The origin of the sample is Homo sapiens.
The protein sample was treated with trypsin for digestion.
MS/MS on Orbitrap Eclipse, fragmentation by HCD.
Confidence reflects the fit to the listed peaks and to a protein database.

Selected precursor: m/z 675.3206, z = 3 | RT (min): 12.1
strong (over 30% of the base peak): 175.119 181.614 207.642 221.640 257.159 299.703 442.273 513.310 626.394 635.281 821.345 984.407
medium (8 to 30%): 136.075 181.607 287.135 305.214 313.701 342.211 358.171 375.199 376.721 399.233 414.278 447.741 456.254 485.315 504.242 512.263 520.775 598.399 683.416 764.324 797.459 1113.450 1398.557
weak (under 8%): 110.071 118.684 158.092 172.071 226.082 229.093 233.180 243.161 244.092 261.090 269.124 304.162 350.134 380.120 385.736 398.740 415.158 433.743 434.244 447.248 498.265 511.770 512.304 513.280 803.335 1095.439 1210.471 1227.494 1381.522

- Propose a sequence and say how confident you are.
  (tmtpro)-HAIGNNEYGEMEAER
Chance of being right: 99%

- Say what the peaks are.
  110.071 is immonium H; 136.075 is immonium Y; 158.092 is y1-NH3; 172.071 is int. GN; 175.119 is y1; 221.640 is b1++; 226.082 is int. NE-H2O; 229.093 is int. NN; 244.092 is int. NE; 257.159 is b2++; 261.090 is int. EM; 287.135 is y2-NH3; 304.162 is y2; 305.214 is intact tag; 313.701 is b3++; 342.211 is b4++; 350.134 is int. EYG; 358.171 is y3-NH3; 375.199 is y3; 399.233 is b5++; 414.278 is a1; 415.158 is int. GNNE; 442.273 is b1; 447.248 is b6-H2O++; 447.741 is b6-NH3++; 456.254 is b6++; 485.315 is a2; 504.242 is y4; 511.770 is b7-H2O++; 512.263 is b7-NH3++; 513.310 is b2; 520.775 is b7++; 598.399 is a3; 626.394 is b3; 635.281 is y5; 683.416 is b4; 764.324 is y6; 797.459 is b5; 803.335 is y7-H2O; 821.345 is y7; 984.407 is y8; 1095.439 is y9-H2O; 1113.450 is y9; 1210.471 is y10-NH3; 1227.494 is y10; 1381.522 is y12-NH3; 1398.557 is y12

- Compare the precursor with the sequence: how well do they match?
  Compared with the calculated m/z (675.3203), the error amounts to +0.5 ppm.

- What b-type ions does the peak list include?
  b1, b2, b3, b4, b5, b6 and b7.